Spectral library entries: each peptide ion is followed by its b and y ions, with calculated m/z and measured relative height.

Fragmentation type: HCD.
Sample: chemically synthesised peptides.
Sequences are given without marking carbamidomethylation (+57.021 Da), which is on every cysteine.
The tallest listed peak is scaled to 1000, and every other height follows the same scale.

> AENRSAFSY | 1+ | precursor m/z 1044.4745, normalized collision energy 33
201.087(50) (b2)
471.231(320) (b4)
558.263(70) (b5)
629.300(60) (b6)
730.352(50) (y6)
776.369(100) (b7)
844.395(1000) (y7)
863.401(170) (b8)

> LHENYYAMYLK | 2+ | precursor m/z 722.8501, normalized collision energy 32
147.113(310) (y1)
251.150(1000) (b2)
260.197(250) (y2)
380.193(270) (b3)
423.260(180) (y3)
494.236(30) (b4)
554.301(150) (y4)
625.338(150) (y5)
657.299(110) (b5)
666.308(570) (y10²⁺)
788.401(120) (y6)
820.362(70) (b6)
891.400(230) (b7)
951.464(90) (y7)
1022.440(240) (b8)
1065.507(200) (y8)
1185.503(170) (b9)
1194.550(500) (y9)
1298.587(20) (b10)

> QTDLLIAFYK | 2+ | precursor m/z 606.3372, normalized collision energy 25
147.113(95) (y1)
230.114(143) (b2)
310.176(238) (y2)
457.245(238) (y3)
458.225(48) (b4)
528.282(810) (y4)
641.366(1000) (y5)
754.450(810) (y6)
867.534(143) (y7)
982.561(476) (y8)
1083.609(95) (y9)

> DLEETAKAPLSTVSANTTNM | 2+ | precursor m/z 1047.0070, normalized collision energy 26
150.058(20) (y1)
229.118(90) (b2)
264.101(310) (y2)
358.161(100) (b3)
365.149(260) (y3)
466.197(180) (y4)
487.203(110) (b4)
534.782(10) (b10²⁺)
580.240(210) (y5)
588.251(140) (b5)
628.822(30) (b12²⁺)
651.277(100) (y6)
659.288(250) (b6)
678.356(40) (b13²⁺)
721.872(60) (b14²⁺)
738.309(310) (y7)
757.391(20) (b15²⁺)
787.383(120) (b7)
803.909(20) (y16²⁺)
814.412(60) (b16²⁺)
837.377(80) (y8)
858.420(1000) (b8)
864.936(450) (b17²⁺)
868.430(10) (y17²⁺)
915.460(40) (b18²⁺)
932.951(20) (y18²⁺)
938.425(70) (y9)
955.473(90) (b9)
972.481(30) (b19²⁺)
1025.457(80) (y10)
1068.557(330) (b10)
1138.541(10) (y11)
1155.589(110) (b11)
1235.594(220) (y12)
1256.637(90) (b12)
1306.631(70) (y13)
1355.705(230) (b13)
1434.726(30) (y14)
1442.737(60) (b14)
1513.774(50) (b15)

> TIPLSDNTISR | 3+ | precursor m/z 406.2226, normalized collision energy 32
175.119(525) (y1)
215.139(600) (b2)
262.151(1000) (y2)
375.235(200) (y3)
476.283(50) (y4)
501.764(75) (y9²⁺)
590.326(175) (y5)
705.353(75) (y6)
792.385(400) (y7)
905.469(150) (y8)

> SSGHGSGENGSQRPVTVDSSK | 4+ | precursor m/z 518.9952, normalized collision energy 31
147.113(110) (y1)
175.071(100) (b2)
234.145(100) (y2)
268.140(40) (y5²⁺)
318.664(30) (y6²⁺)
321.177(290) (y3)
350.138(120) (b8²⁺)
369.152(100) (b4)
401.882(10) (y11³⁺)
407.160(70) (b9²⁺)
414.513(20) (b13³⁺)
416.724(30) (y8²⁺)
426.173(80) (b5)
435.670(50) (b10²⁺)
436.204(280) (y4)
479.186(10) (b11²⁺)
494.775(110) (y9²⁺)
513.205(70) (b6)
535.272(180) (y5)
558.804(490) (y10²⁺)
570.227(180) (b7)
602.320(460) (y11²⁺)
614.629(40) (y18³⁺)
621.266(40) (b13²⁺)
630.831(1000) (y12²⁺)
633.637(80) (y19³⁺)
636.320(270) (y6)
662.647(110) (y20³⁺)
687.852(600) (y13²⁺)
699.269(390) (b8)
719.327(40) (b15²⁺)
735.388(30) (y7)
769.851(30) (b16²⁺)
780.884(20) (y15²⁺)
813.312(30) (b9)
824.400(10) (y16²⁺)
832.441(70) (y8)
852.911(50) (y17²⁺)
870.334(20) (b10)

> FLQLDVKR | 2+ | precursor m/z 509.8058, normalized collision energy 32
175.119(120) (y1)
261.160(150) (b2)
303.214(40) (y2)
379.730(100) (y6²⁺)
389.218(110) (b3)
402.282(160) (y3)
436.272(180) (y7²⁺)
502.302(20) (b4)
517.309(280) (y4)
617.329(10) (b5)
630.393(560) (y5)
758.452(1000) (y6)
871.536(110) (y7)